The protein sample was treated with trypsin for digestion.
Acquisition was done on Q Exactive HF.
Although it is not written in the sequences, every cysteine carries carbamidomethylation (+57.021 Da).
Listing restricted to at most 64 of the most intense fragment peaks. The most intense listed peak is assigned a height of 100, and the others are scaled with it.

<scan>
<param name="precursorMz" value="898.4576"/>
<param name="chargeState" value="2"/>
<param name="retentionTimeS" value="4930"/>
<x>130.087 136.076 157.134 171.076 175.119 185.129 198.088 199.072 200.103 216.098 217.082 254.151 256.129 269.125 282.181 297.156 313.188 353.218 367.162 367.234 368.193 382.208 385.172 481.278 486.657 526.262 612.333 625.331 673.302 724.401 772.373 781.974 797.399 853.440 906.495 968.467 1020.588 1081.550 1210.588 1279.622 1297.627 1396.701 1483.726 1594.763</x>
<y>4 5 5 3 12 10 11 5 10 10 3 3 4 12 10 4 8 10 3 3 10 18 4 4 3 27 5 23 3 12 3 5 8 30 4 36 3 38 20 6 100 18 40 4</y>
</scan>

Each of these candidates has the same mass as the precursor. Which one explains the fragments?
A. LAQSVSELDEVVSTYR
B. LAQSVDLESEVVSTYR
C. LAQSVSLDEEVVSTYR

Option A, LAQSVSELDEVVSTYR. Matches among the b and y ions: 13 for A, 10 for B and 11 for C.

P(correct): 99%
What each peak is:
175.119	y1
526.262	y4
625.331	y5
724.401	y6
853.440	y7
968.467	y8
1081.550	y9
1210.588	y10
1297.627	y11
1396.701	y12
1483.726	y13
185.129	b2
313.188	b3
1279.622	y11-H2O
1594.763	y14-NH3
797.399	y14-H2O++
382.208	b4-H2O
481.278	b5-H2O
157.134	a2
198.088	QS-H2O internal
199.072	SE-H2O internal
200.103	AQ internal
216.098	QS internal
217.082	SE internal
136.076	imm(Y)